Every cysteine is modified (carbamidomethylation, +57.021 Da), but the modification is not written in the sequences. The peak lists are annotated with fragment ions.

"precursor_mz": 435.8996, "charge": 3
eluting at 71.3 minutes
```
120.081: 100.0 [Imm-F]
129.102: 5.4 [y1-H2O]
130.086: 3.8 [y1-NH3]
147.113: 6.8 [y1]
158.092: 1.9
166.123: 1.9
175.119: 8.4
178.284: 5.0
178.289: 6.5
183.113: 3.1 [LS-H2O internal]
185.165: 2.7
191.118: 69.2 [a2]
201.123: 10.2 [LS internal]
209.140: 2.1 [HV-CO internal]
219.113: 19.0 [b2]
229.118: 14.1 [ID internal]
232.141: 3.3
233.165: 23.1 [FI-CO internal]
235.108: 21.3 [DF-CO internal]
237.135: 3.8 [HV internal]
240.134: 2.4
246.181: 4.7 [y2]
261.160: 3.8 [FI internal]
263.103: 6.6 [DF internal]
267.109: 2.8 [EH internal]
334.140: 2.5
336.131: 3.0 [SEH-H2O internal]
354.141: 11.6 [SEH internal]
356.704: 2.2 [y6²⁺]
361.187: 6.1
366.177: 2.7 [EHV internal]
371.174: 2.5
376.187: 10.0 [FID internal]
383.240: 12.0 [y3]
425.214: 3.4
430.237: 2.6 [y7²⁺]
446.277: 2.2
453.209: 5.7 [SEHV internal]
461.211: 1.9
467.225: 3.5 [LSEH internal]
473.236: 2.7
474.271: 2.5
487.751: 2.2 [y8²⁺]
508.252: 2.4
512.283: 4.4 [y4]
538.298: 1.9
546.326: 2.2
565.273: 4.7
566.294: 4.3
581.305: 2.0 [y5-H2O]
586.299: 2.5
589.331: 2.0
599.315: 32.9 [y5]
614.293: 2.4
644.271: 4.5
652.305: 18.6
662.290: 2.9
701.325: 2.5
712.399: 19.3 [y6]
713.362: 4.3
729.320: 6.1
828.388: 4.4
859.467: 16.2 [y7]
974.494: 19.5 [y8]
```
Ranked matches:
1. AFIDFLSEHVK (high, 99%)
Mods: none; Theoretical neutral mass: 1304.6765 Da; Precursor mass error: +0.4 ppm; Backbone bonds with an ion: 9 of 10; Protein: Uncharacterized HTH-type transcriptional regulator YafC (yafC, P30864); Protein positions: 284-294; Protein's organism: Escherichia coli; Precursor neutral mass: 1304.677 Da; Order taken from the database: A1-F2

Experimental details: This one is from Escherichia coli. The study develops and validates false-discovery-rate estimation for protein-protein interactions identified by crosslinking mass spectrometry in E. coli. In this dataset, complexes affinity-purified from E. coli K12 strains with endogenously SPA-tagged RpoB, NusG or YacL were crosslinked with the photoactivatable crosslinker sulfo-SDA. Crosslinked peptides were separated by size exclusion and acquired per fraction in duplicate injections to map the binding site of YacL on RNA polymerase. Enzyme: trypsin. Acquisition was done on Orbitrap Fusion Lumos.